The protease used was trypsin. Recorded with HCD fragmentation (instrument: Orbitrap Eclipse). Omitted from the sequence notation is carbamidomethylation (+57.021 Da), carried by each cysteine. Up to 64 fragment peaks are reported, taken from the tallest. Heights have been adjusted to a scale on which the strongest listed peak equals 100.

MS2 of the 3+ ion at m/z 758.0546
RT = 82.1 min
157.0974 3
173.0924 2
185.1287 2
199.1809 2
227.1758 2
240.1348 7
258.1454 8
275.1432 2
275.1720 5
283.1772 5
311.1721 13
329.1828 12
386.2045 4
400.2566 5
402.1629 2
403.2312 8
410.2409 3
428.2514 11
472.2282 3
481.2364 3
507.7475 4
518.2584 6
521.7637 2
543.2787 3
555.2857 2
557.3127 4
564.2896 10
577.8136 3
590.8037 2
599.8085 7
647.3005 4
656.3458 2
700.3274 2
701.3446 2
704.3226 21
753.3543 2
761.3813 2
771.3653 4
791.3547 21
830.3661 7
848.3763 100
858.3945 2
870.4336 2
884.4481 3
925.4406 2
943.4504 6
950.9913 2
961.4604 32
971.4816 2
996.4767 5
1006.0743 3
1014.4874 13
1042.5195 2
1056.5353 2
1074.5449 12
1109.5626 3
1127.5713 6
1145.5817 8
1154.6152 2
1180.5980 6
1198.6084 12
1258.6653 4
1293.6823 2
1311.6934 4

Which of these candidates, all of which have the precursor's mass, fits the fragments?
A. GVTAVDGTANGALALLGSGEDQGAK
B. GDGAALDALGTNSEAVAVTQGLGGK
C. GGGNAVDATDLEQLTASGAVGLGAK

A, peptide GVTAVDGTANGALALLGSGEDQGAK.

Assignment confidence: 99%
Fragment annotation: 157.0974 (b2), 173.0924 (internal TA), 185.1287 (internal AL), 199.1809 (internal LL-CO), 227.1758 (internal LL), 240.1348 (b3-H2O), 258.1454 (b3), 275.1720 (y3), 311.1721 (b4-H2O), 329.1828 (b4), 386.2045 (y4-NH3), 400.2566 (a5), 403.2312 (y4), 410.2409 (b5-H2O), 428.2514 (b5), 472.2282 (y10-H2O^2), 481.2364 (y10^2), 518.2584 (y5), 543.2787 (b6), 564.2896 (y12-H2O^2), 647.3005 (y6), 656.3458 (y14-H2O^2), 701.3446 (b8), 704.3226 (y7), 791.3547 (y8), 830.3661 (y9-H2O), 848.3763 (y9), 925.4406 (b11-H2O), 943.4504 (b11), 961.4604 (y10), 996.4767 (b12-H2O), 1014.4874 (b12), 1056.5353 (y11-H2O), 1074.5449 (y11), 1109.5626 (b13-H2O), 1127.5713 (b13), 1145.5817 (y12), 1180.5980 (b14-H2O), 1198.6084 (b14), 1258.6653 (y13), 1293.6823 (b15-H2O), 1311.6934 (b15)